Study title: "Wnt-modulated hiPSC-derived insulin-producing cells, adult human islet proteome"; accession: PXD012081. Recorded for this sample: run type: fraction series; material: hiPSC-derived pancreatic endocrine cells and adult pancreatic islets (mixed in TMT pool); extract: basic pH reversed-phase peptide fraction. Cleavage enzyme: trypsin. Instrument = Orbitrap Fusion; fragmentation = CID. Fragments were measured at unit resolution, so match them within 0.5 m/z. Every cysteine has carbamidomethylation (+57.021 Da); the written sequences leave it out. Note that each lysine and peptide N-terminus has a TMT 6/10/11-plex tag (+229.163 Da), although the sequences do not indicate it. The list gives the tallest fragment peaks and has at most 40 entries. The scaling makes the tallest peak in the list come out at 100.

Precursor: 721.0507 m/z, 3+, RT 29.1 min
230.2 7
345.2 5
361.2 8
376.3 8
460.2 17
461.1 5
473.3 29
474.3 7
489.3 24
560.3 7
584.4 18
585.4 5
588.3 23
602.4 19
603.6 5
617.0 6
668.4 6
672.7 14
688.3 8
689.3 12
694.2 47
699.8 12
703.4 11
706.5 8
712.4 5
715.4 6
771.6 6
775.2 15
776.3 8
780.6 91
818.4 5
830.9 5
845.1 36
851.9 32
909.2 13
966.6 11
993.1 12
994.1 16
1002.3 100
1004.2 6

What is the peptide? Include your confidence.
DDNSNPGGKTDEPK, 99%

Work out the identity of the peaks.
[(345.2, "b1"), (376.3, "y1"), (460.2, "b2"), (461.1, "b2 iso1"), (473.3, "y2"), (474.3, "y2 iso1"), (584.4, "y3-H2O"), (588.3, "y6++"), (602.4, "y3"), (603.6, "y3 iso1"), (617.0, "y7++"), (672.7, "b9++"), (694.2, "y9++"), (715.4, "p-H2O+++"), (771.6, "b11-H2O++"), (775.2, "b5"), (776.3, "b5 iso1"), (780.6, "b11++"), (818.4, "y5"), (845.1, "b12++"), (851.9, "y12++"), (909.2, "y13++")]

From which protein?
Secretogranin-3 (SCG3, Q8WXD2), residues 389 to 402.

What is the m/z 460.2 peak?
The identity of the m/z 460.2 peak is b2: the first 2 residues (DD), charge 1+.